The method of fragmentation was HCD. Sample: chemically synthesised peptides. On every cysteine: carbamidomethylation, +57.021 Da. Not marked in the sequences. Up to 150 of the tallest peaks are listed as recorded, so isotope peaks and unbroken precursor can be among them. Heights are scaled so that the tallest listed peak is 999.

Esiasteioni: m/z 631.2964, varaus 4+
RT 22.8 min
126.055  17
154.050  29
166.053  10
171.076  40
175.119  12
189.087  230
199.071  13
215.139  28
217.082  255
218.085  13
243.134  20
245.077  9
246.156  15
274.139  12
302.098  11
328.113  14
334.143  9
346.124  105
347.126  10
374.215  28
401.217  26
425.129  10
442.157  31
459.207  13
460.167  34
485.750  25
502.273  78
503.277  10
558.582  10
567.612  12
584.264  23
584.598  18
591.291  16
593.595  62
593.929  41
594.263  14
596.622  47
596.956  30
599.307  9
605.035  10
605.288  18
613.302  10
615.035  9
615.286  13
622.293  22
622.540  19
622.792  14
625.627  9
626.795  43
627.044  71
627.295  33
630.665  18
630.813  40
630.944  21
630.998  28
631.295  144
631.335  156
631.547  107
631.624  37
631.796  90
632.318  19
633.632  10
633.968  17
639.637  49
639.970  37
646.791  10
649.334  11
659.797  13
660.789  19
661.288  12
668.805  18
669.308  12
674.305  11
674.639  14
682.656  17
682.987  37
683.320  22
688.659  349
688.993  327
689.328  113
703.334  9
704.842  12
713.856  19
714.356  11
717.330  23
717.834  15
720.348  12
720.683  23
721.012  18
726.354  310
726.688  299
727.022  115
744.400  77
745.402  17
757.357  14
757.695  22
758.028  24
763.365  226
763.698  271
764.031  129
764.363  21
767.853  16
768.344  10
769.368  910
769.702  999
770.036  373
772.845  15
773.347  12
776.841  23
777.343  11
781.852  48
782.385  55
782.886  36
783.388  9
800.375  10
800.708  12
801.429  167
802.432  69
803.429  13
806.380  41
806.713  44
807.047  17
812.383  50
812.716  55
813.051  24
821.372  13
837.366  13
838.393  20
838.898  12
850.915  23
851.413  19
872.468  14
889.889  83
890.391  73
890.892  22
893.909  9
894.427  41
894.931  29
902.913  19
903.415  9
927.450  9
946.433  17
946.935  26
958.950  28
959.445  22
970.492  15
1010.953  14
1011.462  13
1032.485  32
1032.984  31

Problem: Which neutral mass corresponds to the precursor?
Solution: Mass (neutral) 2521.156 Da, computed as (m/z − 1.00728) × 4.

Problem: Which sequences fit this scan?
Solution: SEEIFESHHERGNPELEQQAR (firm, 99%)

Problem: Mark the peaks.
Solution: y1 = 175.119; a2 = 189.087; b2-H2O = 199.071; internal EI-CO = 215.139; b2 = 217.082; b2 M+1 = 218.085; internal EI = 243.134; y2 = 246.156; b3-H2O = 328.113; b3 = 346.124; b3 M+1 = 347.126; y3 = 374.215; b4 = 459.207; y8²⁺ = 485.750; y4 = 502.273; y4 M+1 = 503.277; y14³⁺ = 567.612; b15³⁺ = 593.595; b15³⁺ M+1 = 593.929; b15³⁺ M+2 = 594.263; y15³⁺ = 596.622; y15³⁺ M+1 = 596.956; y5-H2O = 613.302; precursor-H2O⁴⁺ = 626.795; precursor-NH3⁴⁺ = 627.044; precursor-NH3⁴⁺ M+1 = 627.295; precursor⁴⁺ = 631.295; precursor⁴⁺ M+1 = 631.547; precursor⁴⁺ M+2 = 631.796; y16³⁺ = 639.637; y16³⁺ M+1 = 639.970; y11²⁺ = 649.334; b17³⁺ = 674.305; b17³⁺ M+1 = 674.639; y17³⁺ = 688.659; y17³⁺ M+1 = 688.993; y17³⁺ M+2 = 689.328; y12²⁺ = 713.856; y12²⁺ M+1 = 714.356; y18³⁺ = 726.354; y18³⁺ M+1 = 726.688; y18³⁺ M+2 = 727.022; y6 = 744.400; y6 M+1 = 745.402; y19³⁺ = 769.368; y19³⁺ M+1 = 769.702; y19³⁺ M+2 = 770.036; b13²⁺ = 776.841; b13²⁺ M+1 = 777.343; y13²⁺ = 782.385; y13²⁺ M+1 = 782.886; y13²⁺ M+2 = 783.388; y20³⁺ = 812.383; y20³⁺ M+1 = 812.716; y20³⁺ M+2 = 813.051; y14²⁺ = 850.915; y14²⁺ M+1 = 851.413; b15²⁺ = 889.889; b15²⁺ M+1 = 890.391; b15²⁺ M+2 = 890.892; y15²⁺ = 894.427; y15²⁺ M+1 = 894.931; b16²⁺ = 946.433; b16²⁺ M+1 = 946.935; y16²⁺ = 958.950; y16²⁺ M+1 = 959.445; y8 = 970.492; b17²⁺ = 1010.953; b17²⁺ M+1 = 1011.462; y17²⁺ = 1032.485; y17²⁺ M+1 = 1032.984

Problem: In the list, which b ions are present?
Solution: b2, b3, b4, b13, b15, b16 and b17.